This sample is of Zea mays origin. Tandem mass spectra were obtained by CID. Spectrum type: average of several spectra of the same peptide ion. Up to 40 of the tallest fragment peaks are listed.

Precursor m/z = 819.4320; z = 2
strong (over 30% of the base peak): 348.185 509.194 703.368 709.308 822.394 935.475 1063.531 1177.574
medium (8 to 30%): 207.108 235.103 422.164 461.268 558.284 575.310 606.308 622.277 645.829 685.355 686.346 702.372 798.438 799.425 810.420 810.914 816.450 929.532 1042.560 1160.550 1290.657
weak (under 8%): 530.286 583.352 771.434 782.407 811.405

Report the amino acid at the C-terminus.
Lysine, i.e. K.

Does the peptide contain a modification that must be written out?
Yes - carbamidomethylation on C12.

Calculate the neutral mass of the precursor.
Multiplying (m/z − 1.00728) by 2 gives a neutral mass of 1636.849 Da.

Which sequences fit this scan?
SFLLNQLLSLSC(+57.02)DK
Estimated probability: 99%

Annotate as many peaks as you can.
{"a2": 207.108, "b2": 235.103, "b3": 348.185, "y3": 422.164, "b4": 461.268, "y4": 509.194, "b5-17": 558.284, "b5": 575.310, "y5": 622.277, "y11^2+": 645.829, "b6-18": 685.355, "b6-17": 686.346, "y12^2+": 702.372, "b6": 703.368, "y6": 709.308, "b7-18": 798.438, "b7-17": 799.425, "prec-18^2+": 810.420, "prec-17^2+": 810.914, "prec-17^2+ 13C": 811.405, "b7": 816.450, "y7": 822.394, "b8": 929.532, "y8": 935.475, "y9": 1063.531, "y10-17": 1160.550, "y10": 1177.574, "y11": 1290.657}